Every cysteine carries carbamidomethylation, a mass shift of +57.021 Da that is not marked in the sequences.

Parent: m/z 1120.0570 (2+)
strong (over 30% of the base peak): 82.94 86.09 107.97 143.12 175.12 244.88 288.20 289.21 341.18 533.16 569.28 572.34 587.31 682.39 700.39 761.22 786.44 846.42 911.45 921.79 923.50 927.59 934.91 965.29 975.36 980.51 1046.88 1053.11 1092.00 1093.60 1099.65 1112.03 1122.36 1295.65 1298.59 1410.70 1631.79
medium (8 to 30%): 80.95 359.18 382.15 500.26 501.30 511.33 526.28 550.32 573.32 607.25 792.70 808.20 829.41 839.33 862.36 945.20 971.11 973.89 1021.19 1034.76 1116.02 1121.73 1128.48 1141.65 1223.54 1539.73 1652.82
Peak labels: y1 = 175.12; y2 = 288.20; y7 = 786.44; y8 = 923.50; y10 = 1093.60; y12 = 1295.65; y13 = 1410.70; y14 = 1539.73; y15 = 1652.82; b6 = 587.31; b7 = 700.39; b6-H2O = 569.28; b7-H2O = 682.39; b13-H2O = 1298.59; imm(L/I) = 86.09
Plausible peptides:
- LGSLTDIEDSDLGHVDAVNIR	0.90
Formula: C94H155N27O36; Error: -6.0 ppm; Intensity explained: 31%; Bond coverage: 9 of 20; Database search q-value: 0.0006; Observed mass: 2238.099 Da

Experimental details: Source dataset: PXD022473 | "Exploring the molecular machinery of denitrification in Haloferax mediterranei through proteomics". Sample organism: Haloferax mediterranei ATCC 33500. Sample conditions: strain: R-4 (ATCC 33500); material: membrane fraction (detergent micelles); genotype: wild type; treatment: anaerobic with 50 mM nitrate (denitrifying); time: 6 days anaerobic incubation; medium: 20% salt water with 0.5% yeast extract; extract: Triton X-100 solubilised membrane proteins; method: reversed-phase peptide LC, positive ESI QTOF, Auto MS/MS. enzyme=trypsin. The experiment used CID for fragmentation.